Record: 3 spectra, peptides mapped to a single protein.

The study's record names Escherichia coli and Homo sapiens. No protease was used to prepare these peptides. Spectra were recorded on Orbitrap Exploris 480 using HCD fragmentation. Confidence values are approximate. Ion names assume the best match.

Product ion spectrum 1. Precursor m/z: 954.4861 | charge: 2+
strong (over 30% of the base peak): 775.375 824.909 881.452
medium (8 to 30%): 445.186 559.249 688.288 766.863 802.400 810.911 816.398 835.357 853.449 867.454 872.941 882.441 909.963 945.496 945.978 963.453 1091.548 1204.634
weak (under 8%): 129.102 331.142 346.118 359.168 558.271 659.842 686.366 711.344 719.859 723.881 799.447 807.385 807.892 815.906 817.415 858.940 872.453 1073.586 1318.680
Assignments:
853.449 y15²⁺
359.168 b3 +SDR
559.249 b5 +AE
688.288 b6 +E
835.357 b7 +F
963.453 b8 +K
1091.548 b9 +K
1204.634 b10 +L
1318.680 b11 +N
659.842 b11²⁺
711.344 b12²⁺ +C
775.375 b13²⁺ +Q
824.909 b14²⁺ +V
881.452 b15²⁺ +I
909.963 b16²⁺ +G
766.863 b13-NH3²⁺
815.906 b14-H2O²⁺
816.398 b14-NH3²⁺
872.453 b15-H2O²⁺
872.941 b15-NH3²⁺
945.978 prec-NH3²⁺
331.142 LNC internal
346.118 NCQ internal
445.186 NCQV internal
Suggested sequence: SDRAEEFKKLNCQVIGA [near certain]

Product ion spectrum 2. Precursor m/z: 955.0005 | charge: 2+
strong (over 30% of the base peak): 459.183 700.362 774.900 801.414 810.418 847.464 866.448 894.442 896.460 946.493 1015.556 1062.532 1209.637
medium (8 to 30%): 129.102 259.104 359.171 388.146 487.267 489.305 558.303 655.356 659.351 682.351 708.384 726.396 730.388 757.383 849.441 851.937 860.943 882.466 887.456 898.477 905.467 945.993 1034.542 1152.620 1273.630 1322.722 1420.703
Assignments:
489.305 y5
847.464 y8 +PNF
1015.556 y10 +PA
1152.620 y11 +H
1209.637 y12 +G
1322.722 y13 +I
388.146 b4
459.183 b5 +A
700.362 b7 +KI
757.383 b8 +G
894.442 b9 +H
1062.532 b11 +PA
1273.630 b13 +PN
1420.703 b14 +F
774.900 b15²⁺ +K
810.418 b16²⁺ +A
860.943 b17²⁺ +T
896.460 b18²⁺ +A
682.351 b7-H2O
801.414 b16-H2O²⁺
851.937 b17-H2O²⁺
887.456 b18-H2O²⁺
866.448 a9
1034.542 a11
945.993 prec-H2O²⁺
946.493 prec-NH3²⁺
259.104 SGN internal
359.171 PNF internal
487.267 PNFK internal
558.303 PNFKA internal
655.356 PAPNFK internal
659.351 PNFKAT internal
Suggested sequence: (+42.01)-SSGNAKIGHPAPNFKATAV [near certain]

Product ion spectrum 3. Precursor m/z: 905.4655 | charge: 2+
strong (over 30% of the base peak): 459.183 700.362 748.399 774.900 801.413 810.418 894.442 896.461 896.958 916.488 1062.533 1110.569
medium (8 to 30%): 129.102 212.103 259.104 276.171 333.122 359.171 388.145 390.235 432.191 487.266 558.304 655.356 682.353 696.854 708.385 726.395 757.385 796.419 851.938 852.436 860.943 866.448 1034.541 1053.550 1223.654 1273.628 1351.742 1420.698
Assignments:
390.235 y4
748.399 y7 +PNF
916.488 y9 +PA
1053.550 y10 +H
1110.569 y11 +G
1223.654 y12 +I
1351.742 y13 +K
388.145 b4
459.183 b5 +A
700.362 b7 +KI
757.385 b8 +G
894.442 b9 +H
1062.533 b11 +PA
1273.628 b13 +PN
1420.698 b14 +F
774.900 b15²⁺ +K
810.418 b16²⁺ +A
860.943 b17²⁺ +T
682.353 b7-H2O
851.938 b17-H2O²⁺
852.436 b17-NH3²⁺
866.448 a9
1034.541 a11
896.461 prec-H2O²⁺
896.958 prec-NH3²⁺
212.103 PN internal
259.104 SGN internal
276.171 FK internal
359.171 PNF internal
487.266 PNFK internal
558.304 PNFKA internal
655.356 PAPNFK internal
Suggested sequence: (+42.01)-SSGNAKIGHPAPNFKATA [near certain]

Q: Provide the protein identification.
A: Peroxiredoxin-1 (PRDX1, Q06830, Homo sapiens).

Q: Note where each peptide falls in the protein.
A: SSGNAKIGHPAPNFKATA (2-19), SSGNAKIGHPAPNFKATAV (2-20), SDRAEEFKKLNCQVIGA (60-76).

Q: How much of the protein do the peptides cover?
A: The peptides include 36 of the 199 residues of the protein (18%).